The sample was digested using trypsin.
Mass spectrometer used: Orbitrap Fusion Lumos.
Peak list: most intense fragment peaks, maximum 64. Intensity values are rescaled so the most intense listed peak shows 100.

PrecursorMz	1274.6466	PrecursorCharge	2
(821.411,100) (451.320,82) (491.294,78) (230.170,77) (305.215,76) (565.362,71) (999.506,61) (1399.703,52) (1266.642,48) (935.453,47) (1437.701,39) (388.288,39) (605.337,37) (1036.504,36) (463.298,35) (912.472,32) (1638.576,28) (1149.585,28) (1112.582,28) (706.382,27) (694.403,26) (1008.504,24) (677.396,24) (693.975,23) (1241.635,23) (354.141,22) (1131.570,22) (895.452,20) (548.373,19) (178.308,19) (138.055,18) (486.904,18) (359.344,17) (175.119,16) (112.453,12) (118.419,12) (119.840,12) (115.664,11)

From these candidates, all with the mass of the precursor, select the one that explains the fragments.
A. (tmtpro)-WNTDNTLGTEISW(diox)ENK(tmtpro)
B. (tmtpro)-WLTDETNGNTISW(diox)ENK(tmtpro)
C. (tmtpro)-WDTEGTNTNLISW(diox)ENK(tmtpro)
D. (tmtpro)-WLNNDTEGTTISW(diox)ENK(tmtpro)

The answer is A.

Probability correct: 90%
Peak identities:
305.215: cleaved tag
451.320: y(1)+
463.298: a(1)+
491.294: b(1)+
565.362: y(2)+
605.337: b(2)+
694.403: y(3)+
706.382: b(3)+
821.411: b(4)+
895.452: y(4)-NH3+
912.472: y(4)+
935.453: b(5)+
999.506: y(5)+
1008.504: a(6)+
1036.504: b(6)+
1112.582: y(6)+
1131.570: b(7)-H2O+
1149.585: b(7)+
1241.635: y(7)+
1399.703: y(9)+